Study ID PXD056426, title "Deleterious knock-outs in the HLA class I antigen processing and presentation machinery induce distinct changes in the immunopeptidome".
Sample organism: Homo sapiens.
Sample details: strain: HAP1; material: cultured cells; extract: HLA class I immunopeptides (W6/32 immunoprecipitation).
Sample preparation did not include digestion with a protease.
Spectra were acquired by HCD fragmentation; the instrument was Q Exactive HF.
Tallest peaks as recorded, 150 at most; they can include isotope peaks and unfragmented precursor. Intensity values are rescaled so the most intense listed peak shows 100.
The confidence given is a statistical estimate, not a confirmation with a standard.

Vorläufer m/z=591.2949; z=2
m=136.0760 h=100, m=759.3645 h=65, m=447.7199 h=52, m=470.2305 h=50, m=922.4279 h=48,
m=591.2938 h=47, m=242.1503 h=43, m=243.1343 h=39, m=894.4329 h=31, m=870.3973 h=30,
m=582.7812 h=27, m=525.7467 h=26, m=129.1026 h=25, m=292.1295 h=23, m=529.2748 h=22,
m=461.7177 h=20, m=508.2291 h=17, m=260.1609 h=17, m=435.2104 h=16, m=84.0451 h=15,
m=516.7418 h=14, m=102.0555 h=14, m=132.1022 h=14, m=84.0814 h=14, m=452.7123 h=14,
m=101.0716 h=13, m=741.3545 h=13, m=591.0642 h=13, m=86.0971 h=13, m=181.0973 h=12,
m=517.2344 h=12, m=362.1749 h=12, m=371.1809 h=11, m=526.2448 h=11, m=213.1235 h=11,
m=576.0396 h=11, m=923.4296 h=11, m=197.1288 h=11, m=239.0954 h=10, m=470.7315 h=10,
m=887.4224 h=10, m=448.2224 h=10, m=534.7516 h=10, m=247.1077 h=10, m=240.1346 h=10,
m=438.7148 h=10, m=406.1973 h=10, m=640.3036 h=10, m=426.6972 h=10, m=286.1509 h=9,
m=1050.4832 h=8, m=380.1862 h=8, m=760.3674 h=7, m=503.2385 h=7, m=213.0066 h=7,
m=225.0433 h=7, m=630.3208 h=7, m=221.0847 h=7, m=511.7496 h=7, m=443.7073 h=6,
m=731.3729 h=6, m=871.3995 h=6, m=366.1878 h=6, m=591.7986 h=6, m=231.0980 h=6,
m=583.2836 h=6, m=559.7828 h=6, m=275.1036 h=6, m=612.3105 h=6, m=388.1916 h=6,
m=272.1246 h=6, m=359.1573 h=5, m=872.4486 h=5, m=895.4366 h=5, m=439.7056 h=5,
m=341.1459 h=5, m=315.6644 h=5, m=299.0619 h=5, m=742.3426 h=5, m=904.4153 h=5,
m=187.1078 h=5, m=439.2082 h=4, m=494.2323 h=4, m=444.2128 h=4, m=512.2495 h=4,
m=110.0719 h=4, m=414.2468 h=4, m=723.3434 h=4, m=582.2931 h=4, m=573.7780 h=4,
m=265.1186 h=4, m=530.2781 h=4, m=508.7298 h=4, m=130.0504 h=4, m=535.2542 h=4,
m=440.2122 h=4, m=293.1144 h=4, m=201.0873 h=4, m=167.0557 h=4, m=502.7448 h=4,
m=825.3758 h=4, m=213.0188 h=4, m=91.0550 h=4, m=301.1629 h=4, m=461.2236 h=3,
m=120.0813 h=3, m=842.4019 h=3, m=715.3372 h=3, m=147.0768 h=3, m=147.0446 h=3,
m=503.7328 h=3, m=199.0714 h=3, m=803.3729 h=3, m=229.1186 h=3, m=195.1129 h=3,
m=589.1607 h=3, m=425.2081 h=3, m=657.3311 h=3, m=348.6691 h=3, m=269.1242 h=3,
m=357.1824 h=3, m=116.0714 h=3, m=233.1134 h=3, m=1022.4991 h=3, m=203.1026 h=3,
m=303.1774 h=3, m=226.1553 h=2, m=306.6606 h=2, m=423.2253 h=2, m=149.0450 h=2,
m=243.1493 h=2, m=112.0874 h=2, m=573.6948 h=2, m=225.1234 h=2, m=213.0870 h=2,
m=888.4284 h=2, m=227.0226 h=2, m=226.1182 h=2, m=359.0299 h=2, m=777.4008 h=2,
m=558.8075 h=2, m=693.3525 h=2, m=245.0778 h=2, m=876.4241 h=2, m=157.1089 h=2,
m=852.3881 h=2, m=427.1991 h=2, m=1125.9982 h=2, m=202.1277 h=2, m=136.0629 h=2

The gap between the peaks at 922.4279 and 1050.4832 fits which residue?
Gap 128.0553: glutamine (Q), residue mass 128.0586.

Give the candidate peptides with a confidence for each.
REKDTEYQL 99%

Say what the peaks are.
[(84.0451, "immonium E-H2O"), (84.0814, "immonium K-NH3"), (86.0971, "immonium L/I"), (101.0716, "immonium Q"), (102.0555, "immonium E"), (112.0874, "immonium R-NH3"), (132.1022, "y1"), (136.0760, "immonium Y"), (203.1026, "internal TE-CO"), (213.0870, "internal TE-H2O"), (231.0980, "internal TE"), (242.1503, "y2-H2O"), (243.1343, "y2-NH3"), (260.1609, "y2"), (265.1186, "internal EY-CO"), (269.1242, "b2-NH3"), (275.1036, "internal EY-H2O"), (286.1509, "b2"), (292.1295, "internal YQ"), (293.1144, "internal EY"), (306.6606, "b5-H2O^2+"), (315.6644, "b5^2+"), (371.1809, "b6-H2O^2+"), (380.1862, "b6^2+"), (406.1973, "y3-NH3"), (414.2468, "b3"), (423.2253, "y3"), (452.7123, "b7-H2O^2+"), (461.7177, "b7^2+"), (516.7418, "b8-H2O^2+"), (517.2344, "b8-NH3^2+"), (525.7467, "b8^2+"), (526.2448, "b8^2+ M+1"), (529.2748, "b4"), (530.2781, "b4 M+1"), (582.2931, "parent-H2O^2+"), (582.7812, "parent-NH3^2+"), (583.2836, "parent-NH3^2+ M+1"), (591.2938, "parent^2+"), (591.7986, "parent^2+ M+1"), (612.3105, "b5-H2O"), (630.3208, "b5"), (731.3729, "a6"), (741.3545, "b6-H2O"), (742.3426, "b6-NH3"), (759.3645, "b6"), (760.3674, "b6 M+1"), (894.4329, "a7"), (895.4366, "a7 M+1"), (904.4153, "b7-H2O"), (922.4279, "b7"), (923.4296, "b7 M+1"), (1050.4832, "b8")]